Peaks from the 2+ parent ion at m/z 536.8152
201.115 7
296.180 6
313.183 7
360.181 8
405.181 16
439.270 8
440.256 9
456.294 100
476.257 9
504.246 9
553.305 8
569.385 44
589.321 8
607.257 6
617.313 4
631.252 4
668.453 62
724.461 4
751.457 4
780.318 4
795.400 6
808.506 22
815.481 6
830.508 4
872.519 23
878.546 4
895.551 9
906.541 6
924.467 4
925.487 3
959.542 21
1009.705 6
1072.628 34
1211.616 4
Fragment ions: [(456.29, "y4"), (569.39, "y5"), (668.45, "y6"), (815.48, "y7"), (872.52, "y8"), (959.54, "y9"), (405.18, "b4"), (504.25, "b5"), (439.27, "y4-17"), (808.51, "y8-64"), (440.26, "b5-64"), (476.26, "a5"), (1072.63, "precursor")]
Proposed peptide: LSGM(+15.99)VLPALR, very high, 99%
Modifications: oxidation on M4; Precursor mass error: +4.5 ppm; Matched intensity: 76%; Bonds covered: 6 of 9; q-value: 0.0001; Observed mass: 1071.616 Da

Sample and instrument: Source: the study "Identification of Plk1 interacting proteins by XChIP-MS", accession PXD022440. This sample is of Xenopus laevis origin. Experimental condition: material: chromatin immunoprecipitate from sperm nuclei replicated in egg extract; extract: formaldehyde cross-linked chromatin immunoprecipitation, in-gel tryptic digest. Cleaved with trypsin. MS/MS acquired on TripleTOF 4600.